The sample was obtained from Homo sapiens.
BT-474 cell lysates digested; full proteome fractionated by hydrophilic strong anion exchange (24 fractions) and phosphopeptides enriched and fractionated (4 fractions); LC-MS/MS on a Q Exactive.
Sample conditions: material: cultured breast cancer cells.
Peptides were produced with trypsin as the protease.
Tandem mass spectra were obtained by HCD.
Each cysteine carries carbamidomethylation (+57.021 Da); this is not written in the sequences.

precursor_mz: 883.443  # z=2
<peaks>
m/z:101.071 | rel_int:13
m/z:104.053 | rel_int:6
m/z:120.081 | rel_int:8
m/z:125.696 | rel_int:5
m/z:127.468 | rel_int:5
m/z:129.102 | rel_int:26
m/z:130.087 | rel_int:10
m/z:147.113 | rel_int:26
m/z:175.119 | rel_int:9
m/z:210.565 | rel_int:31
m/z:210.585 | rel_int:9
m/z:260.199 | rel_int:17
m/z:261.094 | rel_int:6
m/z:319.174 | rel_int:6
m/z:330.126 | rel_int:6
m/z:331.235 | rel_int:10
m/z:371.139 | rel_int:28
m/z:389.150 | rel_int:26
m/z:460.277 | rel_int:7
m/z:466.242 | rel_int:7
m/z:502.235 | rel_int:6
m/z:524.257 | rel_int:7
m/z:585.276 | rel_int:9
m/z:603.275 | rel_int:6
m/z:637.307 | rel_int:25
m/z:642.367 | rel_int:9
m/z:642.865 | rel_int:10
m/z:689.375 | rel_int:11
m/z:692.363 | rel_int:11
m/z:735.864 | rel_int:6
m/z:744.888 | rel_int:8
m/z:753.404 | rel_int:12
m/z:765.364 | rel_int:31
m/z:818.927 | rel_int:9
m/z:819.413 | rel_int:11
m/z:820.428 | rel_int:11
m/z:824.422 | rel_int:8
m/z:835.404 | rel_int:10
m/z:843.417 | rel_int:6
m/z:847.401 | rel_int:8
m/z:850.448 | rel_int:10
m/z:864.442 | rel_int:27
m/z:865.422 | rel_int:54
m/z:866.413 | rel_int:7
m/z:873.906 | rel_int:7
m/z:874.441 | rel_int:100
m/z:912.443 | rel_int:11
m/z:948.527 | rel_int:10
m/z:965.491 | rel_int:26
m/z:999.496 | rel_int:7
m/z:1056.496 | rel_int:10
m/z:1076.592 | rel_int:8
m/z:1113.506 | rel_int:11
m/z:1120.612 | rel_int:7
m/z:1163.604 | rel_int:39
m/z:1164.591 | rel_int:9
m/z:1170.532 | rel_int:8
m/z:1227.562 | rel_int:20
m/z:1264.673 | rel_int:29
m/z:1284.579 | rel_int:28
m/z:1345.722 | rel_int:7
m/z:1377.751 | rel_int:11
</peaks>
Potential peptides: {"EMQLTSQKQTMEALK": "99%"}
Molecular formula: C73H128N20O26S2; Monoisotopic mass: 1764.8750 Da; Organism: Homo sapiens; Precursor neutral mass: 1764.871 Da; Residues the ladder does not order: T10-M11
Explained peaks: 101.071 (imm Q), 104.053 (imm M), 129.102 (y1-H2O), 130.087 (y1-NH3), 147.113 (y1), 260.199 (y2), 261.094 (b2), 331.235 (y3), 371.139 (b3-H2O), 389.150 (b3), 460.277 (y4), 466.242 (y8-NH3++), 502.235 (b4), 585.276 (b5-H2O), 603.275 (b5), 689.375 (y12++), 692.363 (y6), 744.888 (y13-NH3++), 753.404 (y13++), 818.927 (y14++), 820.428 (y7), 874.441 (prec-H2O++), 948.527 (y8), 1056.496 (b9-H2O), 1076.592 (y9), 1163.604 (y10), 1264.673 (y11), 1377.751 (y12)